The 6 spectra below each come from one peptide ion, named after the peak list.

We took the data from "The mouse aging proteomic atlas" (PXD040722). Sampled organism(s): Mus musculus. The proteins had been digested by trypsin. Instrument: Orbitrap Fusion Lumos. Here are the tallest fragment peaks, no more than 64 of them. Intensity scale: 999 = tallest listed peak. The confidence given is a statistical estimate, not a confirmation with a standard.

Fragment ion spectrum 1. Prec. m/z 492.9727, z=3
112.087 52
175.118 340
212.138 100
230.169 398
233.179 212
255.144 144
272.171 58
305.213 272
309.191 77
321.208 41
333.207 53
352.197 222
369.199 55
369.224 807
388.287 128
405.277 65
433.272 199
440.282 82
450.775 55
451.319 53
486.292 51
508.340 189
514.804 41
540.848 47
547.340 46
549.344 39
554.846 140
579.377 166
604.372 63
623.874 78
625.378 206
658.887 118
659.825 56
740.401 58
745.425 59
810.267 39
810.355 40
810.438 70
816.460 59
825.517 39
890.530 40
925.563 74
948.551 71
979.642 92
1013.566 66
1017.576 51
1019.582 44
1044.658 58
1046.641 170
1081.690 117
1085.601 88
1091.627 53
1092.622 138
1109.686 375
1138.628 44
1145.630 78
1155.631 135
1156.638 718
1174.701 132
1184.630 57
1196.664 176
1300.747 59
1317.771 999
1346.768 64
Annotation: 175.118 -> y1, 272.171 -> y2, 369.224 -> y3, 547.340 -> b2, 979.642 -> b3, 554.846 -> b4(2+), 255.144 -> y2-NH3, 352.197 -> y3-NH3, 112.087 -> R-NH3 immonium, 305.213 -> intact tag
Best candidate: (+304.21)-ELK(+304.21)EPPR, probable, 95%
Modifications: a TMTpro tag on the N-terminus and a TMTpro tag on K3
Backbone bonds with an ion: 5 of 6
Observed mass: 1475.896 Da

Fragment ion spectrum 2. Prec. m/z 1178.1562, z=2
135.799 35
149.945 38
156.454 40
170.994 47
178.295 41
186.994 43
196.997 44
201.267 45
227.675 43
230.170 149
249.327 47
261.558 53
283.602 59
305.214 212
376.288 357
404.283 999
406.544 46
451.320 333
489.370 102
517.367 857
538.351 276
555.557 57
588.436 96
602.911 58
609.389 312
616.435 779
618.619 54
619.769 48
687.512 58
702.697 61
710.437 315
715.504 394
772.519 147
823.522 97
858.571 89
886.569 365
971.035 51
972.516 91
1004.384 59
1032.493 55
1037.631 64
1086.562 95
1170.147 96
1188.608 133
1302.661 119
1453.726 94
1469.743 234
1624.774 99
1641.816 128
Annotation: 451.320 -> y1, 538.351 -> y2, 609.389 -> y3, 710.437 -> y4, 823.522 -> y5, 972.516 -> y6, 1086.562 -> y7, 1469.743 -> y11, 404.283 -> b1, 517.367 -> b2, 616.435 -> b3, 715.504 -> b4, 772.519 -> b5, 886.569 -> b6, 1037.631 -> b8-NH3, 376.288 -> a1, 489.370 -> a2, 588.436 -> a3, 687.512 -> a4, 858.571 -> a6, 305.214 -> intact tag
Best candidate: [+304.2071]-VIVVGNPANTNC[+45.9877]LTASK[+304.2071], probable, 90%
Observed mass: 2354.298 Da

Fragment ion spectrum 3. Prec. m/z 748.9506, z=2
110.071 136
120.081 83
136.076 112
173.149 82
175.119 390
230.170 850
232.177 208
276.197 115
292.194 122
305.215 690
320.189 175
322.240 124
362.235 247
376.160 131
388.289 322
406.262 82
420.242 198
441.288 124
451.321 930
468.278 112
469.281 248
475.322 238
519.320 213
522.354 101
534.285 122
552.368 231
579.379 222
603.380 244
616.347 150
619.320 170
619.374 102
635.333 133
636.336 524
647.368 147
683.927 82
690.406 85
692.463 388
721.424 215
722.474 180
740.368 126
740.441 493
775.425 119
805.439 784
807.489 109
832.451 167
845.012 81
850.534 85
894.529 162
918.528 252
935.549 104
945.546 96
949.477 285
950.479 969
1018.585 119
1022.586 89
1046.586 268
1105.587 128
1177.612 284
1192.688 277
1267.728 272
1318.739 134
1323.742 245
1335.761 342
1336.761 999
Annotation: 451.321 -> y1, 579.379 -> y2, 692.463 -> y3, 807.489 -> y4, 894.529 -> y5, 1022.586 -> y6, 362.235 -> b1, 475.322 -> b2, 603.380 -> b3, 690.406 -> b4, 805.439 -> b5, 918.528 -> b6, 1046.586 -> b7, 1018.585 -> a7, 740.441 -> parent-NH3(2+), 305.215 -> intact tag
Best candidate: (+304.21)-GLQSDLQK(+304.21), confident, 99%
Modifications: a TMTpro tag on the N-terminus and a TMTpro tag on K8
Backbone bonds with an ion: 7 of 7
Observed mass: 1495.887 Da

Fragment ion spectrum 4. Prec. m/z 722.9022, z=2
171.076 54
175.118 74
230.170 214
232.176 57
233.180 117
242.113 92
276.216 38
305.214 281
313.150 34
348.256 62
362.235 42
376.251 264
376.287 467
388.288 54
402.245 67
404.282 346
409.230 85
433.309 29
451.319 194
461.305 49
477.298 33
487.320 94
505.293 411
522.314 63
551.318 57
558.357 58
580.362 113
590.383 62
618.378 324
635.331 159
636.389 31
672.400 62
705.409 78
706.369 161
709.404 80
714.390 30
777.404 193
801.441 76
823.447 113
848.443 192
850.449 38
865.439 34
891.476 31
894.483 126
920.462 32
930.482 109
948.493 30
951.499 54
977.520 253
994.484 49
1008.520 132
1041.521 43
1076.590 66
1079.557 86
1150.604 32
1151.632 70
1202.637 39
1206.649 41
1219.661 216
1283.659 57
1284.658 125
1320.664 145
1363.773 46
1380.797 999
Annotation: 451.319 -> y1, 580.362 -> y2, 709.404 -> y3, 823.447 -> y4, 894.483 -> y5, 1041.521 -> y6, 404.282 -> b1, 551.318 -> b2, 865.439 -> b5, 994.484 -> b6, 433.309 -> y1-H2O, 977.520 -> y6-CH4SO, 487.320 -> b2-CH4SO, 558.357 -> b3-CH4SO, 672.400 -> b4-CH4SO, 801.441 -> b5-CH4SO, 930.482 -> b6-CH4SO, 376.287 -> a1, 714.390 -> parent-NH3(2+), 305.214 -> intact tag
Best candidate: (+304.21)-VM(+15.99)ANEEK(+304.21), confident, 99%
Modifications: a TMTpro tag on the N-terminus, oxidation on M2 and a TMTpro tag on K7
Backbone bonds with an ion: 6 of 6
Observed mass: 1443.790 Da

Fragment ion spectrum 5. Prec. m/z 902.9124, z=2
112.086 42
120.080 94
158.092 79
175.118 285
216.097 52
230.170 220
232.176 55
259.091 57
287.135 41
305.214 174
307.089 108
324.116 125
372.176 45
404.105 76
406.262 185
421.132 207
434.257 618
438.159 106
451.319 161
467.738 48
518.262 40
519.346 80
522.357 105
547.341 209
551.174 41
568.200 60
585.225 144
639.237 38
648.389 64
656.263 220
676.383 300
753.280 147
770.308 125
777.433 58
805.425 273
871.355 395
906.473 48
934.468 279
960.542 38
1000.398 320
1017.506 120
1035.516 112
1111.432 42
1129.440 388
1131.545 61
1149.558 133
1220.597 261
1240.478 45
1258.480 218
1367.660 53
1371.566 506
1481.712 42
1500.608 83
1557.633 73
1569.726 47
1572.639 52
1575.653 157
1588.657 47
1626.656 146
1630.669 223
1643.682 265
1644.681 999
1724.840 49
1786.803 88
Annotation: 175.118 -> y1, 324.116 -> y2, 438.159 -> y3, 585.225 -> y4, 656.263 -> y5, 770.308 -> y6, 871.355 -> y7, 1000.398 -> y8, 1129.440 -> y9, 1258.480 -> y10, 1371.566 -> y11, 434.257 -> b1, 547.341 -> b2, 676.383 -> b3, 805.425 -> b4, 934.468 -> b5, 1035.516 -> b6, 1149.558 -> b7, 1220.597 -> b8, 1367.660 -> b9, 1481.712 -> b10, 158.092 -> y1-NH3, 307.089 -> y2-NH3, 421.132 -> y3-NH3, 568.200 -> y4-NH3, 639.237 -> y5-NH3, 753.280 -> y6-NH3, 1111.432 -> y9-H2O, 1240.478 -> y10-H2O, 1017.506 -> b6-H2O, 1131.545 -> b7-H2O, 406.262 -> a1, 519.346 -> a2, 648.389 -> a3, 777.433 -> a4, 906.473 -> a5, 216.097 -> internal-TN, 259.091 -> internal-EE, 287.135 -> internal-TNA, 372.176 -> internal-LEE, 112.086 -> R-NH3 immonium, 120.080 -> F immonium, 305.214 -> intact tag
Best candidate: [+304.2071]-ELEEETNAFNC[+45.9877]R, probable, 90%
Observed mass: 1803.810 Da

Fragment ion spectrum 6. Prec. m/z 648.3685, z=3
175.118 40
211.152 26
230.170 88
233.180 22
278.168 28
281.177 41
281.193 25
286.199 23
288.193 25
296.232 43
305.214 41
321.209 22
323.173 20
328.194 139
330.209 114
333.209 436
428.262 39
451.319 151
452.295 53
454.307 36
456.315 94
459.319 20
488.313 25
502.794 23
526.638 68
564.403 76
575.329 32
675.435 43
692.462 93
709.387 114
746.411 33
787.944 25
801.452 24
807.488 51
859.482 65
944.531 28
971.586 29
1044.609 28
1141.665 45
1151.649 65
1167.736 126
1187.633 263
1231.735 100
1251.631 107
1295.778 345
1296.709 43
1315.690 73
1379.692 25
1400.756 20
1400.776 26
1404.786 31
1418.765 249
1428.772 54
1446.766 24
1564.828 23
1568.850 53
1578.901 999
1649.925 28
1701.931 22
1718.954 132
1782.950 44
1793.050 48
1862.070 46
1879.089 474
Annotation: 451.319 -> y1, 564.403 -> y2, 692.462 -> y3, 807.488 -> y4, 1251.631 -> b8, 1379.692 -> b9, 675.435 -> y3-NH3, 801.452 -> b4-CH4SO, 1187.633 -> b8-CH4SO, 1315.690 -> b9-CH4SO, 1428.772 -> b10-CH4SO, 305.214 -> intact tag
Best candidate: (+304.21)-QRM(+15.99)ESALDQLK(+304.21), probable, 90%
Modifications: a TMTpro tag on the N-terminus, oxidation on M3 and a TMTpro tag on K11
Backbone bonds with an ion: 4 of 10
Observed mass: 1942.084 Da